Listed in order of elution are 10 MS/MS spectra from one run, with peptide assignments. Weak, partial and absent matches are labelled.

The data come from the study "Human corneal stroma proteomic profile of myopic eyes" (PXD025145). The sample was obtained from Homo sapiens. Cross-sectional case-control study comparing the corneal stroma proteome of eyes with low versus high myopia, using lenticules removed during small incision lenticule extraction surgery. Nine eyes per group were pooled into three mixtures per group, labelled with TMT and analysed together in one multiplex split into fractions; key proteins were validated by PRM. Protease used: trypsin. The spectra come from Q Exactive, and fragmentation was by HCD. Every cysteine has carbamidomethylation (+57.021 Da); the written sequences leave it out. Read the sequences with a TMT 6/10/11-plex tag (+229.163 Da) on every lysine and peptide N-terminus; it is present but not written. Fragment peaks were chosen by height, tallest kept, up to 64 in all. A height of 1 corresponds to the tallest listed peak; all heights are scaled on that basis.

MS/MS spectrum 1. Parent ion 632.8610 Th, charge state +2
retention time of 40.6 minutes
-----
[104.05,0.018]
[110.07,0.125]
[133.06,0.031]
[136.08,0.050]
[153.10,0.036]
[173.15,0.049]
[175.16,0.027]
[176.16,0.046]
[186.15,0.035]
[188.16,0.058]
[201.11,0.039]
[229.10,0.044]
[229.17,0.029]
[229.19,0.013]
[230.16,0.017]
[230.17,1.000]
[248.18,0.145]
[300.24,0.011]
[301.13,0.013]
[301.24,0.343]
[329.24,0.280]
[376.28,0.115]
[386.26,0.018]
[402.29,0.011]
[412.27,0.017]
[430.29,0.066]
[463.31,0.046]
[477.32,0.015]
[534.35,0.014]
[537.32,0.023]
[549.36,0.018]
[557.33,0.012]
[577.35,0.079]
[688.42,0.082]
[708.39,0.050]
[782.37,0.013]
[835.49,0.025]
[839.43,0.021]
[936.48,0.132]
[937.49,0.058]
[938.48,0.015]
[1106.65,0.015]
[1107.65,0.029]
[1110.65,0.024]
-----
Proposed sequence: VPMMNSK, 99%
Modifications: only the fixed ones; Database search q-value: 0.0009; From protein: Plasma protease C1 inhibitor (SERPING1, P05155); Location: 322-328; Species: Homo sapiens; Observed mass: 1263.707 Da
Fragment annotation: 376.28 (y1), 463.31 (y2), 577.35 (y3), 708.39 (y4), 839.43 (y5), 936.48 (y6), 329.24 (b1), 557.33 (b3), 301.24 (a1), 104.05 (immonium M), 230.17 (cleaved tag)

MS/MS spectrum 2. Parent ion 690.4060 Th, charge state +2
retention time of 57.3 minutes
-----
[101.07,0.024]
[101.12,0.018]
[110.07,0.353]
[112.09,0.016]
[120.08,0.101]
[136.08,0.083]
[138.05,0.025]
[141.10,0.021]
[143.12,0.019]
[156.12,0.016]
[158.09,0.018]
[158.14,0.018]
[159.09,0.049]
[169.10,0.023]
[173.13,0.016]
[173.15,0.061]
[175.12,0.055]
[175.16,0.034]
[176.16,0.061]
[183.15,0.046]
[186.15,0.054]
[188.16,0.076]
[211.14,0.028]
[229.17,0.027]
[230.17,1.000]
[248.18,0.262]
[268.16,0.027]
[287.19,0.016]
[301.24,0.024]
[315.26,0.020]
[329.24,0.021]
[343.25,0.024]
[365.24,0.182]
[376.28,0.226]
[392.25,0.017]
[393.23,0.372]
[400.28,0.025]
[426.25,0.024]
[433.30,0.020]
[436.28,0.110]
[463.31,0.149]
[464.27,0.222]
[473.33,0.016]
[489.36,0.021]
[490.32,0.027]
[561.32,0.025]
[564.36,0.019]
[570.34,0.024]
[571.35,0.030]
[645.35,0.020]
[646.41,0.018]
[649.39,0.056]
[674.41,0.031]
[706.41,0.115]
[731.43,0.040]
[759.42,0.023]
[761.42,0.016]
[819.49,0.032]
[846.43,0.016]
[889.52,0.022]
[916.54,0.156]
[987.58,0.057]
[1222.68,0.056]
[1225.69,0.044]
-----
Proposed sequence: YAPLGWSK, 99%
Modifications: only the fixed ones; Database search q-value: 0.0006; From protein: Cytoplasmic dynein 1 heavy chain 1 (DYNC1H1, Q14204); Location: 4196-4203; Species: Homo sapiens; Observed mass: 1378.797 Da
Fragment annotation: 376.28 (y1), 463.31 (y2), 649.39 (y3), 706.41 (y4), 819.49 (y5), 916.54 (y6), 987.58 (y7), 393.23 (b1), 464.27 (b2), 561.32 (b3), 674.41 (b4), 731.43 (b5), 365.24 (a1), 436.28 (a2), 646.41 (a4), 268.16 (int(PLG)), 136.08 (immonium Y), 159.09 (immonium W), 230.17 (cleaved tag)

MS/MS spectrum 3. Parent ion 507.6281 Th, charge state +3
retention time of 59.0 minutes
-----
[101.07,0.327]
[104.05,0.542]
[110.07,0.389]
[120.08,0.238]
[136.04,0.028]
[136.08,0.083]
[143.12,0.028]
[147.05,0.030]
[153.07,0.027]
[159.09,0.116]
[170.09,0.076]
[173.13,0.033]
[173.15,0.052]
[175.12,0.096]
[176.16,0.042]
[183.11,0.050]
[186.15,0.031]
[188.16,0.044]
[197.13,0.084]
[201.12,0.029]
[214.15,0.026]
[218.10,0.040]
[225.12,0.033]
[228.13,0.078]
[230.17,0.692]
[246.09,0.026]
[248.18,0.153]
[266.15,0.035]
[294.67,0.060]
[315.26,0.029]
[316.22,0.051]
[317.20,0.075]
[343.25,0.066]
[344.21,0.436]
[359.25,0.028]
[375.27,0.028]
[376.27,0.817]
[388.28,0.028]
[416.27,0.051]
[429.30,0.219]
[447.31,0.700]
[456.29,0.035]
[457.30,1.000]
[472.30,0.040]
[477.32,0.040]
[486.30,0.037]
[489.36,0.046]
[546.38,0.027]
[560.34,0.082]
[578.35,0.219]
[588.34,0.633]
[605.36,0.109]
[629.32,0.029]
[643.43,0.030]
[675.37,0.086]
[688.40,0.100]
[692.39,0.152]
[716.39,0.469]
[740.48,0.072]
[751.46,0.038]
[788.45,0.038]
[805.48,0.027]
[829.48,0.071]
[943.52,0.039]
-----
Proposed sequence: NLMQLNMAK, 99%
Modifications: only the fixed ones; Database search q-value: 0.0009; From protein: Keratocan (KERA, O60938); Location: 193-201; Species: Homo sapiens; Observed mass: 1519.862 Da
Fragment annotation: 376.27 (y1), 447.31 (y2), 578.35 (y3), 692.39 (y4), 805.48 (y5), 344.21 (b1), 457.30 (b2), 588.34 (b3), 716.39 (b4), 829.48 (b5), 943.52 (b6), 359.25 (y1-NH3), 675.37 (y4-NH3), 788.45 (y5-NH3), 316.22 (a1), 429.30 (a2), 560.34 (a3), 688.40 (a4), 218.10 (int(NM-CO)), 228.13 (int(LN)), 246.09 (int(NM)), 101.07 (immonium Q), 104.05 (immonium M), 230.17 (cleaved tag)

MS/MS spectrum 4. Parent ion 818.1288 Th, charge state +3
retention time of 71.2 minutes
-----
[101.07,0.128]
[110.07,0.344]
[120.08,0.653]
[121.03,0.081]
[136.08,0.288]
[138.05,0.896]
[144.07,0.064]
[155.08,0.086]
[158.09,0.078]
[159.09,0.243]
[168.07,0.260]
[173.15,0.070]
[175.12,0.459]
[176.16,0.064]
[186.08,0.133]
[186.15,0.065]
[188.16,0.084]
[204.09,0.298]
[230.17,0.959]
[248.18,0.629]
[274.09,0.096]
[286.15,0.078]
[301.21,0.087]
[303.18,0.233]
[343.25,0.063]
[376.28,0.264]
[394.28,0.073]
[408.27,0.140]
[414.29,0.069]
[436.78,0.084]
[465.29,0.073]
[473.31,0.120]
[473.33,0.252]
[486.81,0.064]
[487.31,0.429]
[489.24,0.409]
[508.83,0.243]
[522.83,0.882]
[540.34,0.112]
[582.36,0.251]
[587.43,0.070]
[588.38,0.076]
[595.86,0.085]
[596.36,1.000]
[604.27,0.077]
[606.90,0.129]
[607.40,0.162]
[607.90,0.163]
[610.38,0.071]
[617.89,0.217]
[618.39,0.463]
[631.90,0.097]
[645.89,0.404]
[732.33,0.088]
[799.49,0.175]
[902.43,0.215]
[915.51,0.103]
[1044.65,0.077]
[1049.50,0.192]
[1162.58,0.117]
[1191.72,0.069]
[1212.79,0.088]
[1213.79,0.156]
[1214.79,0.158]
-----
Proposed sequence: KVEGTAFVIFGIQDGEQR, 99%
Modifications: only the fixed ones; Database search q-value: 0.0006; From protein: Complement C3 (C3, P01024); Location: 264-281; Species: Homo sapiens; Observed mass: 2451.365 Da
Fragment annotation: 175.12 (y1), 303.18 (y2), 489.24 (y4), 604.27 (y5), 732.33 (y6), 902.43 (y8), 1049.50 (y9), 1162.58 (y10), 587.43 (b1), 408.27 (b3++), 436.78 (b4++), 487.31 (b5++), 1044.65 (b6), 522.83 (b6++), 1191.72 (b7), 596.36 (b7++), 645.89 (b8++), 158.09 (y1-NH3), 286.15 (y2-NH3), 101.07 (immonium Q), 120.08 (immonium F), 230.17 (cleaved tag)

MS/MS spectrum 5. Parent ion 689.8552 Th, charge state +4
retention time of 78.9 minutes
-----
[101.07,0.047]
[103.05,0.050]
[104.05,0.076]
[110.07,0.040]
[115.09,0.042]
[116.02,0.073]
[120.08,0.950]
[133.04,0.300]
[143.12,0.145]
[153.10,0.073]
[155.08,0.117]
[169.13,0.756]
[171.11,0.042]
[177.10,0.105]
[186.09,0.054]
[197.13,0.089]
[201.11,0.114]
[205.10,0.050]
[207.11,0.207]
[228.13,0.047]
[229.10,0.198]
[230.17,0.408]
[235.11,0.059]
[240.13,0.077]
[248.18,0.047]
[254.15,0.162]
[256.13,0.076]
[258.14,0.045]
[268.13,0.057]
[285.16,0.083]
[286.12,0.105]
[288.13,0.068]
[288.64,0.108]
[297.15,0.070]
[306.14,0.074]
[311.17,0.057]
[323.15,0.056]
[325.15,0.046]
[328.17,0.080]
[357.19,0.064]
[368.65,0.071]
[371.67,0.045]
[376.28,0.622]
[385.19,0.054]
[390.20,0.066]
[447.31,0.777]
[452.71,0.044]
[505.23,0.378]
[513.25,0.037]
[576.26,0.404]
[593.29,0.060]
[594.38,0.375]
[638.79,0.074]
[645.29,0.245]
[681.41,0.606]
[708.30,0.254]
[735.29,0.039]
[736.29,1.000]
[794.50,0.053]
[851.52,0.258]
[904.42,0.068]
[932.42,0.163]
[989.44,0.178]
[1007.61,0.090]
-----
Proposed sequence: CDACPVGFTGPMVQGVGISFAK, 99%
Modifications: only the fixed ones; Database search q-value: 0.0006; From protein: Thrombospondin-4 (THBS4, P35443); Location: 350-371; Species: Homo sapiens; Observed mass: 2755.392 Da
Fragment annotation: 376.28 (y1), 447.31 (y2), 594.38 (y3), 681.41 (y4), 794.50 (y5), 851.52 (y6), 1007.61 (y8), 390.20 (b1), 505.23 (b2), 576.26 (b3), 736.29 (b4), 932.42 (b6), 989.44 (b7), 708.30 (a4), 904.42 (a6), 143.12 (int(GI-CO)), 155.08 (int(GP)), 169.13 (int(PV-CO)), 171.11 (int(GI)), 177.10 (int(GF-CO)), 186.09 (int(QG)), 197.13 (int(PV)), 201.11 (int(PM-CO)), 205.10 (int(GF)), 207.11 (int(SF-CO)), 228.13 (int(VQ)), 229.10 (int(PM)), 235.11 (int(SF)), 240.13 (int(GIS-H2O)), 254.15 (int(PVG)), 256.13 (int(TGP)), 258.14 (int(GIS)), 285.16 (int(VQG)), 286.12 (int(GPM)), 288.13 (int(GFT-H2O)), 306.14 (int(GFT)), 328.17 (int(PMV)), 385.19 (int(GPMV)), 513.25 (int(PMVQG)), 101.07 (immonium Q), 104.05 (immonium M), 120.08 (immonium F), 133.04 (immonium C(cam)), 230.17 (cleaved tag)

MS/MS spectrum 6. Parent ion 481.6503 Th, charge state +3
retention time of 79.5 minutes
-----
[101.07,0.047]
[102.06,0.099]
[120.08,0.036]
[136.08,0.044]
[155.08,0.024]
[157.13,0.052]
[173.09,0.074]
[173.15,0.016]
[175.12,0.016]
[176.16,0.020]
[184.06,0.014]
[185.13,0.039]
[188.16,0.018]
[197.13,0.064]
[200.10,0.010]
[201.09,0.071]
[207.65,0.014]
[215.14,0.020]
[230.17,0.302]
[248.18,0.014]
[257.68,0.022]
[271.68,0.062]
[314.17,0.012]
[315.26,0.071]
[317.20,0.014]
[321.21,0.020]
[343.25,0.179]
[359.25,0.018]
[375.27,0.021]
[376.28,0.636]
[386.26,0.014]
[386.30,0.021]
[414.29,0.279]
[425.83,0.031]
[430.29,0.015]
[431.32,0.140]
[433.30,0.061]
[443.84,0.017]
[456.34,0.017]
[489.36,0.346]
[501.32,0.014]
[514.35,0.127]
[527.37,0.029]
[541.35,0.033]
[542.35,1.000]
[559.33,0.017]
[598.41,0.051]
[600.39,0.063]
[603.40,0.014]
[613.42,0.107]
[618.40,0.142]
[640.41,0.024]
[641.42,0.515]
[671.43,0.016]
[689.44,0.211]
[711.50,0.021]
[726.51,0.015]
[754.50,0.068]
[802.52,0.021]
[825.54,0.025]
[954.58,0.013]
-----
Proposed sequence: LAARLEALK, 70% or LAARLAELK, 20%
The peaks leave doubt about the order of one residue pair.
Observed mass: 1441.929 Da
Fragment annotation (first sequence): 376.28 (y1), 489.36 (y2), 689.44 (y4), 802.52 (y5), 343.25 (b1), 414.29 (b2), 954.58 (b7), 359.25 (y1-NH3), 671.43 (y4-H2O), 315.26 (a1), 386.30 (a2), 157.13 (int(AL-CO)), 173.09 (int(EA-CO)), 185.13 (int(AL)), 201.09 (int(EA)), 314.17 (int(LEA)), 102.06 (immonium E), 230.17 (cleaved tag)

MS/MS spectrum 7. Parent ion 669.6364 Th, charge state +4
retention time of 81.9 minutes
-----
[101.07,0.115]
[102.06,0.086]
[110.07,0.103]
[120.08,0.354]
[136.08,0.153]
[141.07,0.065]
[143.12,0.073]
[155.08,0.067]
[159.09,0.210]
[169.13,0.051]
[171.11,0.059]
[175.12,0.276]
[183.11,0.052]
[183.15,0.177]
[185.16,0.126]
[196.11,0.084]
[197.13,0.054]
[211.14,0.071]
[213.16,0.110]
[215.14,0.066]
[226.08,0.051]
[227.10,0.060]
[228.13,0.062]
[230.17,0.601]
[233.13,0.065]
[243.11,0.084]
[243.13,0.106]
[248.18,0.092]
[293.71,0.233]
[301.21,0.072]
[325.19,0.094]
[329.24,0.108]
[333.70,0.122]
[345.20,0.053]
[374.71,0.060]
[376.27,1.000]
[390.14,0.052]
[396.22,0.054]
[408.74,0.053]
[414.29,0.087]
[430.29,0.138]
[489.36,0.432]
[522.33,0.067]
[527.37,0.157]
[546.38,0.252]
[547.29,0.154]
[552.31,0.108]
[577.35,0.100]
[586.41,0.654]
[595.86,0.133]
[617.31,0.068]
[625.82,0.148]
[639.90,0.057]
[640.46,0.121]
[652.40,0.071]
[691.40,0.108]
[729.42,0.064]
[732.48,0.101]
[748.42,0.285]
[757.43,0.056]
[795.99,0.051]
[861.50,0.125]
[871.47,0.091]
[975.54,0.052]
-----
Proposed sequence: VTFNGLNQM[+15.9949]IVIELGTNPLK, 99%
Modifications: oxidation on M9; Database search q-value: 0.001; From protein: Decorin (DCN, P07585); Location: 168-187; Species: Homo sapiens; Observed mass: 2674.516 Da
Fragment annotation: 376.27 (y1), 489.36 (y2), 586.41 (y3), 293.71 (y3++), 329.24 (b1), 430.29 (b2), 577.35 (b3), 691.40 (b4), 748.42 (b5), 861.50 (b6), 975.54 (b7), 325.19 (int(NPL)), 390.14 (int(NQM[+15.9949])), 101.07 (immonium Q), 102.06 (immonium E), 120.08 (immonium F), 230.17 (cleaved tag)

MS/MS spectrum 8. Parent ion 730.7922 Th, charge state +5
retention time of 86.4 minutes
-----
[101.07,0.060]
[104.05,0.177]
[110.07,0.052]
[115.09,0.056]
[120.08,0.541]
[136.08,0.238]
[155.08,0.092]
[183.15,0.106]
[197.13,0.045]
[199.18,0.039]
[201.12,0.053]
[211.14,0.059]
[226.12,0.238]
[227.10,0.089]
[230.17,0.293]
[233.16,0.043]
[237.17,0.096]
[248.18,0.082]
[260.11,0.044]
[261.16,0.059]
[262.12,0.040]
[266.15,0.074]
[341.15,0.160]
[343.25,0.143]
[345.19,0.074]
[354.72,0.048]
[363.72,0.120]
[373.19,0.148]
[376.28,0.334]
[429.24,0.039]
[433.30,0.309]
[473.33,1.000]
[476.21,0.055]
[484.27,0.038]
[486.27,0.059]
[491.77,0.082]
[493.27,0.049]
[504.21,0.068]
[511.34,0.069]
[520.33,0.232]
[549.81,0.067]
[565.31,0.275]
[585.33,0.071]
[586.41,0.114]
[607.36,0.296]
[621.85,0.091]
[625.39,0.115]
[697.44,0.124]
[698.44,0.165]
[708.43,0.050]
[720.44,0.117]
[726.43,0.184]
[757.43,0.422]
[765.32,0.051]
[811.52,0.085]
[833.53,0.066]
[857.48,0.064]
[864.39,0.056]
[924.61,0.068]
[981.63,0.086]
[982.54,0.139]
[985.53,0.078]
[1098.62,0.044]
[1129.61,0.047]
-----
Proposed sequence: LPANTMQLFLDNNSIEGIPENYFNVIPK, 90%
Modifications: only the fixed ones; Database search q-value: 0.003; From protein: Keratocan (KERA, O60938); Location: 211-238; Species: Homo sapiens; Observed mass: 3648.925 Da
Fragment annotation: 376.28 (y1), 473.33 (y2), 237.17 (y2++), 586.41 (y3), 343.25 (b1), 511.34 (b3), 625.39 (b4), 726.43 (b5), 857.48 (b6), 985.53 (b7), 1098.62 (b8), 708.43 (b5-H2O), 698.44 (a5), 341.15 (int(PEN)), 504.21 (int(PENY)), 765.32 (int(PENYFN)), 101.07 (immonium Q), 104.05 (immonium M), 120.08 (immonium F), 136.08 (immonium Y), 230.17 (cleaved tag)

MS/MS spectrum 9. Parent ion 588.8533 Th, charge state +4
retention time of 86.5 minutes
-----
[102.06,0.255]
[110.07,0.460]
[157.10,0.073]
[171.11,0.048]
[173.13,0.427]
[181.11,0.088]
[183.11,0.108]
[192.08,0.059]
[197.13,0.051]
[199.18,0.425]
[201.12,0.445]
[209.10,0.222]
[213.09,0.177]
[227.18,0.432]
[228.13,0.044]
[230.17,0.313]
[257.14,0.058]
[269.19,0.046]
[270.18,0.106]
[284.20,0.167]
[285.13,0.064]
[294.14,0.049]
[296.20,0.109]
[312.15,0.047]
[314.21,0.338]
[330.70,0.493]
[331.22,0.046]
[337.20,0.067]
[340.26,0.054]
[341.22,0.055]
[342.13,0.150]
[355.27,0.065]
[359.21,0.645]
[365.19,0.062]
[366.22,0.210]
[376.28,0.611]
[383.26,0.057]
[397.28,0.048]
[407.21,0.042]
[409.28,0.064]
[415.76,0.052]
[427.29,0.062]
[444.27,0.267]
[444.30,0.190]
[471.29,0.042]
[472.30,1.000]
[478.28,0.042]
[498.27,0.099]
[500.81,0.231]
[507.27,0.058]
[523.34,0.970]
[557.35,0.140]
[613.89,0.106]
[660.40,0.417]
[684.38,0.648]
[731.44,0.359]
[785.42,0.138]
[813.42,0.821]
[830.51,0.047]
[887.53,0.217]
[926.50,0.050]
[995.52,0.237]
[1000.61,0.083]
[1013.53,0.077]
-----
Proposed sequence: EIPDEISILLLGVAHFK, 99%
Modifications: only the fixed ones; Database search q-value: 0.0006; From protein: Pigment epithelium-derived factor (SERPINF1, P36955); Location: 198-214; Species: Homo sapiens; Observed mass: 2351.384 Da
Fragment annotation: 376.28 (y1), 523.34 (y2), 660.40 (y3), 330.70 (y3++), 731.44 (y4), 366.22 (y4++), 830.51 (y5), 415.76 (y5++), 887.53 (y6), 444.27 (y6++), 1000.61 (y7), 500.81 (y7++), 557.35 (y8++), 613.89 (y9++), 359.21 (b1), 472.30 (b2), 684.38 (b4), 813.42 (b5), 926.50 (b6), 1013.53 (b7), 995.52 (b7-H2O), 331.22 (a1), 444.30 (a2), 785.42 (a5), 157.10 (int(GV)), 171.11 (int(LG)), 173.13 (int(IS-CO)), 181.11 (int(AH-CO)), 183.11 (int(IS-H2O)), 199.18 (int(IL-CO)), 201.12 (int(IS)), 209.10 (int(AH)), 213.09 (int(PD)), 227.18 (int(IL)), 228.13 (int(GVA)), 257.14 (int(HF-CO)), 270.18 (int(LGV)), 284.20 (int(LLG)), 285.13 (int(HF)), 296.20 (int(ISI-H2O)), 314.21 (int(ISI)), 340.26 (int(ILL)), 341.22 (int(LGVA)), 342.13 (int(PDE)), 365.19 (int(GVAH)), 383.26 (int(LLGV)), 397.28 (int(LLLG)), 427.29 (int(ISIL)), 102.06 (immonium E), 110.07 (immonium H), 230.17 (cleaved tag)

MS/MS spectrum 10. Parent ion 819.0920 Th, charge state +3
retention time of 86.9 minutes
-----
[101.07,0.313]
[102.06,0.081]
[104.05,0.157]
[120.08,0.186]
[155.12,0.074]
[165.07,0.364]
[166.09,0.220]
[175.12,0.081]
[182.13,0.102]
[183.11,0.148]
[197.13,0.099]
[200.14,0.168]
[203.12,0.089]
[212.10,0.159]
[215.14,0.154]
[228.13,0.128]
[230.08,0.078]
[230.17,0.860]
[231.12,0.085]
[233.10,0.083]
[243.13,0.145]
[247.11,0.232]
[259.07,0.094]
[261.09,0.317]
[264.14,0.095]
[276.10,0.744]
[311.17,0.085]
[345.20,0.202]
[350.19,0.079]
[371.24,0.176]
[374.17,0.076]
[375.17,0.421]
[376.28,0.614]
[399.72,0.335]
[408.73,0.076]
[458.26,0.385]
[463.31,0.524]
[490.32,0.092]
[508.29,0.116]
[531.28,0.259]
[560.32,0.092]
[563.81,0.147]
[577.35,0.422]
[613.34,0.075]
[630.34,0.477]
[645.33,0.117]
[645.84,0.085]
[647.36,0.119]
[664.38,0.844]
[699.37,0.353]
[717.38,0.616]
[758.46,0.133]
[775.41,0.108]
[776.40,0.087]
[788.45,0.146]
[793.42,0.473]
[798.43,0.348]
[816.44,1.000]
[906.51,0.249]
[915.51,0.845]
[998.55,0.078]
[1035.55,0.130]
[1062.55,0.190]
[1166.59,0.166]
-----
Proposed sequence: DWVSVVM[+15.9949]QVMELESNSK, 99%
Modifications: oxidation on M7; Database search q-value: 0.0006; From protein: Angiopoietin-related protein 7 (ANGPTL7, O43827); Location: 73-89; Species: Homo sapiens; Observed mass: 2454.254 Da
Fragment annotation: 376.28 (y1), 463.31 (y2), 577.35 (y3), 664.38 (y4), 793.42 (y5), 906.51 (y6), 1035.55 (y7), 1166.59 (y8), 345.20 (b1), 531.28 (b2), 630.34 (b3), 717.38 (b4), 816.44 (b5), 915.51 (b6), 1062.55 (b7), 560.32 (y3-NH3), 647.36 (y4-NH3), 775.41 (y5-H2O), 776.40 (y5-NH3), 699.37 (b4-H2O), 798.43 (b5-H2O), 998.55 (b7-CH4SO), 788.45 (a5), 200.14 (int(QV-CO)), 203.12 (int(VM-CO)), 215.14 (int(EL-CO)), 228.13 (int(QV)), 231.12 (int(VM)), 233.10 (int(ME-CO)), 243.13 (int(EL)), 247.11 (int(VM[+15.9949])), 261.09 (int(ME)), 276.10 (int(M[+15.9949]Q)), 374.17 (int(MEL)), 375.17 (int(VM[+15.9949]Q)), 101.07 (immonium Q), 102.06 (immonium E), 104.05 (immonium M), 230.17 (cleaved tag)